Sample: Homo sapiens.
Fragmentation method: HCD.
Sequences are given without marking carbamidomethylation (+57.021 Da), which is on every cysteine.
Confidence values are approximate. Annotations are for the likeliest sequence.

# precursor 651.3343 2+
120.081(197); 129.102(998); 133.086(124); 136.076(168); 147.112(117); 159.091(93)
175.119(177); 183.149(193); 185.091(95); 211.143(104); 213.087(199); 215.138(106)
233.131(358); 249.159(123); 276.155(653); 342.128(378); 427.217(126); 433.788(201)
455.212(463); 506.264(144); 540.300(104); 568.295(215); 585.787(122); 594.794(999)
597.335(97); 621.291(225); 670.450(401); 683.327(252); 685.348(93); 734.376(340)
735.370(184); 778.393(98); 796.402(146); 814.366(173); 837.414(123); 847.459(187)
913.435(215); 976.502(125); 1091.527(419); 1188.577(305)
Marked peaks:
- 276.155: y2
- 506.264: y4
- 621.291: y5
- 734.376: y6
- 847.459: y7
- 976.502: y8
- 1091.527: y9
- 1188.577: y10
- 594.794: y10 2+
- 211.143: b2
- 455.212: b4
- 568.295: b5
- 796.402: b7
- 585.787: y10-H2O 2+
- 778.393: b7-H2O
- 183.149: a2
- 427.217: a4
- 540.300: a5
- 185.091: internal PD-CO
- 213.087: internal PD
- 342.128: internal PDE
- 683.327: internal PDEIID
Ranking:
1. IPDEIIDMVKE (confidence 0.99)
Monoisotopic mass: 1300.6585 Da
Matched intensity: 60%
From protein: U6 snRNA-associated Sm-like protein LSm4 (LSM4, Q9Y4Z0)
Position in protein: 71-81
Organism: Homo sapiens
Observed mass: 1300.654 Da